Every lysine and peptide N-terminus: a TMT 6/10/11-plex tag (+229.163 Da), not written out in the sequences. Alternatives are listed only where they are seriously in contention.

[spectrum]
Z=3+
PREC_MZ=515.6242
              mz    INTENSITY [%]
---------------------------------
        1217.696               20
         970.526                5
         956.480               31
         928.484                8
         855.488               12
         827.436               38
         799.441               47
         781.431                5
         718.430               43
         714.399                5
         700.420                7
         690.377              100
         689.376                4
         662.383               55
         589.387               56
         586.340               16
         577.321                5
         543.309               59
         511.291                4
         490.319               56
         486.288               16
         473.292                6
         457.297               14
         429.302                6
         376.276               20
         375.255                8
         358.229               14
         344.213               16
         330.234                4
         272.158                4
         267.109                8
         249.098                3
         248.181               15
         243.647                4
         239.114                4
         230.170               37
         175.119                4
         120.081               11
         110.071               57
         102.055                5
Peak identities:
102.055: imm E
110.071: imm H
120.081: imm F
230.170: cleaved tag
239.114: int HE-CO
249.098: int HE-H2O
267.109: int HE
330.234: a1+
358.229: b1+
376.276: y1+
473.292: y2-NH3+
486.288: b2+
490.319: y2+
543.309: b3+
589.387: y3+
662.383: a4+
690.377: b4+
700.420: y4-H2O+
718.430: y4+
799.441: a5+
827.436: b5+
855.488: y5+
928.484: a6+
956.480: b6+
Top hit: QQGFHEVNK
Certainty: 99%
Mods: only the fixed ones
Chemical formula: C63[13C]8H111N17[15N]2O19
Order taken from the database: none

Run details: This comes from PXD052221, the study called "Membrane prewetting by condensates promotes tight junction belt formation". Species sampled: Canis lupus familiaris. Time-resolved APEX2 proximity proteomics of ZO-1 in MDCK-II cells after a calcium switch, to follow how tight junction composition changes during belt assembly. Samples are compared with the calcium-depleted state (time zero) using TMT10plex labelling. The sample: strain: MDCK-II. The digest was prepared with trypsin. Data acquired on Orbitrap Fusion Lumos.